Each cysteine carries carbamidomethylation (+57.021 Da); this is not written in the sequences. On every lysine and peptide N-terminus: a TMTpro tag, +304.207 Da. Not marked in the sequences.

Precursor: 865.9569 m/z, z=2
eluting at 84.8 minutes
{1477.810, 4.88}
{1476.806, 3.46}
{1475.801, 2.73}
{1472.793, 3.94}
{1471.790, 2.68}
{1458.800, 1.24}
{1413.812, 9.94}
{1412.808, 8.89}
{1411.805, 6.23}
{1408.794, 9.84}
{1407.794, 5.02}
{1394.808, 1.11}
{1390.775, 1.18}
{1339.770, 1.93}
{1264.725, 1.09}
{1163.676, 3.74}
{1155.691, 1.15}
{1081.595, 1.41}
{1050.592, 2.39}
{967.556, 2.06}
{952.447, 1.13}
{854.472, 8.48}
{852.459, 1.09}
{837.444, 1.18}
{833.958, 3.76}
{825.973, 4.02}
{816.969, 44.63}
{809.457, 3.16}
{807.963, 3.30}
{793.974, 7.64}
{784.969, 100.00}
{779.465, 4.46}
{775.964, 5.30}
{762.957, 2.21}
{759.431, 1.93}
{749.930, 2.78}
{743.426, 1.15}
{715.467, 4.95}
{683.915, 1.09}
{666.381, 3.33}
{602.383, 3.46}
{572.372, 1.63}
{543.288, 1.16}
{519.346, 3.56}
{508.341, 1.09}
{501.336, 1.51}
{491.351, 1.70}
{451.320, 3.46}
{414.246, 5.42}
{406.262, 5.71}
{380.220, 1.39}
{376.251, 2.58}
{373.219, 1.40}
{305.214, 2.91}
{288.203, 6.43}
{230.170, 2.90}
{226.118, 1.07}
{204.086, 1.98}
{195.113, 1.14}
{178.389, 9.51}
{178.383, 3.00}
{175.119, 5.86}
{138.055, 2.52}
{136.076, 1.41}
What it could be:
* TLM[Oxidation]LPLTEGS[Phospho]LR - 0.98
Chemical formula: C66[13C]7H129N16[15N]2O25PS
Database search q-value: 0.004
Protein match: Mitoguardin 2 (Miga2, Q8BK03)
Interpreted peaks: 175.119 is y1 | 288.203 is y2 | 305.214 is whole tag | 406.262 is b1 | 414.246 is y4-H3PO4 | 491.351 is a2 | 501.336 is b2-H2O | 519.346 is b2 | 543.288 is y5-H3PO4 | 602.383 is b3-CH4SO | 666.381 is b3 | 715.467 is b4-CH4SO | 779.465 is b4 | 816.969 is prec-H3PO4^2 | 833.958 is prec-CH4SO^2 | 854.472 is y8-H3PO4 | 952.447 is y8 | 967.556 is y9-H3PO4 | 1155.691 is b8-CH4SO

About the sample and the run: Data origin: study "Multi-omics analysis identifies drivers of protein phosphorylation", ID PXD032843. Derived from Mus musculus. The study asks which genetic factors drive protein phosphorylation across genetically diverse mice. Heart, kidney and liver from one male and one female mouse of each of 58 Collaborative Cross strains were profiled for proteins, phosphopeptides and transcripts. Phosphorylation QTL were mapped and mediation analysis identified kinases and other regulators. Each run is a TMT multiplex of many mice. Sample details: strain: Collaborative Cross strains (mixed in multiplex); material: kidney; treatment: fasted 6 hours; extract: Fe-NTA phosphopeptide enrichment; multiplexed samples: male and female mice of 58 Collaborative Cross strains plus pooled reference. Digestion of the proteins employed trypsin. The fragmentation method was HCD.